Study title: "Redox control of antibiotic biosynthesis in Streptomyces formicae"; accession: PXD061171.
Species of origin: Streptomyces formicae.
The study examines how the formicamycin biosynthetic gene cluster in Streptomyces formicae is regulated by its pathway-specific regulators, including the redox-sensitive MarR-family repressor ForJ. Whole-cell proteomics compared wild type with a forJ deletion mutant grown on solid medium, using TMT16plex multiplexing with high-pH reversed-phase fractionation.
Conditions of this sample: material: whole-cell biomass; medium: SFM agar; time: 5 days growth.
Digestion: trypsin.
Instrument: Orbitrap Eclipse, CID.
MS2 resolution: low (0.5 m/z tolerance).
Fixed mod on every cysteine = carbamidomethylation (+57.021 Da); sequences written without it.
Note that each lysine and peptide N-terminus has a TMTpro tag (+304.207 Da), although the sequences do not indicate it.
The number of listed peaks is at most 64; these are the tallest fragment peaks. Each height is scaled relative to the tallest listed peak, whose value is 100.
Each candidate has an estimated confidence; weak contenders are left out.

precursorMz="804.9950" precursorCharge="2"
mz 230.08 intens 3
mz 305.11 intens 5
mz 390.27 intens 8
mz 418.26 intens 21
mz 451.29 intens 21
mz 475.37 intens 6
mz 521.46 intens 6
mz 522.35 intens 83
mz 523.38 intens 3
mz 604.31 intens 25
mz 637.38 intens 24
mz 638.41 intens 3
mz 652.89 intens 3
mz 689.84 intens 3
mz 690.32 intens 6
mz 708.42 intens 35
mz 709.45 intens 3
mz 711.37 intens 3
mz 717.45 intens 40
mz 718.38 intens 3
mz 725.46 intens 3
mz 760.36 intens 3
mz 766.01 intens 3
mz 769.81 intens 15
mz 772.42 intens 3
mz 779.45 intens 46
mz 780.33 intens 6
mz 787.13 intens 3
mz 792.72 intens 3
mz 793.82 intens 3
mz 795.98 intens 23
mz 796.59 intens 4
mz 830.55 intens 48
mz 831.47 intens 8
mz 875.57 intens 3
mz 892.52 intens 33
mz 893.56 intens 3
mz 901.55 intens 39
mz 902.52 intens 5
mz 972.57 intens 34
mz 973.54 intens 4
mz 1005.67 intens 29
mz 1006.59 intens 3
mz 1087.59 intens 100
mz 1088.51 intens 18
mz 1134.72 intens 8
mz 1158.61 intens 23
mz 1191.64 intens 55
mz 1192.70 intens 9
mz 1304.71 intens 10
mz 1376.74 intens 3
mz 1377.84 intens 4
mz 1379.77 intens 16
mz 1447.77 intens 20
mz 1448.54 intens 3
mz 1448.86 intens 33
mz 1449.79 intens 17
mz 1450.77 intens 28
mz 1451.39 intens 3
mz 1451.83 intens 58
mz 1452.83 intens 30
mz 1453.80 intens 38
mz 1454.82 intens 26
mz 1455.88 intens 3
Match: LGELLAADAK
How sure: 99%
Modifications: only the fixed ones | Chemical formula: C60[13C]14H127N13[15N]4O21 | Monoisotopic mass: 1607.9744 Da | Intensity explained: 68% | Backbone bonds with an ion: 9 of 9 | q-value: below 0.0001 | Order not shown by the fragments: none
Explained peaks: y_1+ (451.29); y_2+ (522.35); y_3+ (637.38); y_4+ (708.42); y_5+ (779.45); y_6+ (892.52); y_7+ (1005.67); y_8+ (1134.72); y_9+ (1191.64); b_1+ (418.26); b_2+ (475.37); b_3+ (604.31); b_4+ (717.45); b_5+ (830.55); b_6+ (901.55); b_7+ (972.57); b_8+ (1087.59); b_9+ (1158.61); y_4-H2O+ (690.32); y_6-NH3+ (875.57); precursor-H2O++ (795.98); y_2+ M+1 (523.38); y_3+ M+1 (638.41); y_4+ M+1 (709.45); b_4+ M+1 (718.38); y_5+ M+1 (780.33); b_5+ M+1 (831.47); y_6+ M+1 (893.56); b_6+ M+1 (902.52); b_7+ M+1 (973.54); y_7+ M+1 (1006.59); b_8+ M+1 (1088.51); y_9+ M+1 (1192.70)